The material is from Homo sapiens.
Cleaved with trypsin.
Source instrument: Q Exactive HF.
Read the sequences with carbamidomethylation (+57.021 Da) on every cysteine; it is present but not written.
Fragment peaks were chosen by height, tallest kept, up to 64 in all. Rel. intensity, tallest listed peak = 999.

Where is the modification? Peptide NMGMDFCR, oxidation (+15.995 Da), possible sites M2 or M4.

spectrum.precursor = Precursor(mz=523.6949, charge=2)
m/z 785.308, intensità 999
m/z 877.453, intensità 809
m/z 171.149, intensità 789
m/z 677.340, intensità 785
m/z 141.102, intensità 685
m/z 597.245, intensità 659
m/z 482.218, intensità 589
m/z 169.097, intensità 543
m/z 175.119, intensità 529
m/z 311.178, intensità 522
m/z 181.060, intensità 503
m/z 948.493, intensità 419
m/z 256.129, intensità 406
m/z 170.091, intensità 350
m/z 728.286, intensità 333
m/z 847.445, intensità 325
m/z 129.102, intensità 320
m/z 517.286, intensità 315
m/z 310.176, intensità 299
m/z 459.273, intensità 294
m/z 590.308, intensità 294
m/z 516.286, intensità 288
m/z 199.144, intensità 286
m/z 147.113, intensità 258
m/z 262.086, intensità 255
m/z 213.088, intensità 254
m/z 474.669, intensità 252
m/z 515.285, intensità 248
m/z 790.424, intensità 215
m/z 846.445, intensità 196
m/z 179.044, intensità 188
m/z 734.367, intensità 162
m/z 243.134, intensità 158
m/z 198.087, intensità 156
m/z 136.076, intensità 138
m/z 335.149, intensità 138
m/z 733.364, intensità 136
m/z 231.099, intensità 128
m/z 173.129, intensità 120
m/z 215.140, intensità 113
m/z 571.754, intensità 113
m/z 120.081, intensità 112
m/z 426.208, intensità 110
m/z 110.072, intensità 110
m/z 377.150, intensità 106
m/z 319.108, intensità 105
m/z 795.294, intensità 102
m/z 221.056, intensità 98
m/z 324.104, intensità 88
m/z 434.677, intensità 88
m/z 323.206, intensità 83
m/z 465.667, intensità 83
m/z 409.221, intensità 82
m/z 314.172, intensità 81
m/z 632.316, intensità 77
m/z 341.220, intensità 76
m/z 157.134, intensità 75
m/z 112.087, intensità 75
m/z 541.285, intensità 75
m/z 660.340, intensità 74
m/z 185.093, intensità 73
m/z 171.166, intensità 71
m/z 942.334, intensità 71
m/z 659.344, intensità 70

It sits on M2: NM(+15.99)GMDFCR. A fit to b2 at 262.086, y5 at 728.286 and y6 at 785.308 is obtained with M2 and not with M4.

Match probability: 0.99
Identified fragments: y6 at 785.308; y4 at 597.245; y3 at 482.218; y1 at 175.119; y5 at 728.286; b2 at 262.086; b2-CH4SO at 198.087; y2 at 335.149; immonium F at 120.081; b3 at 319.108; immonium R-NH3 at 112.087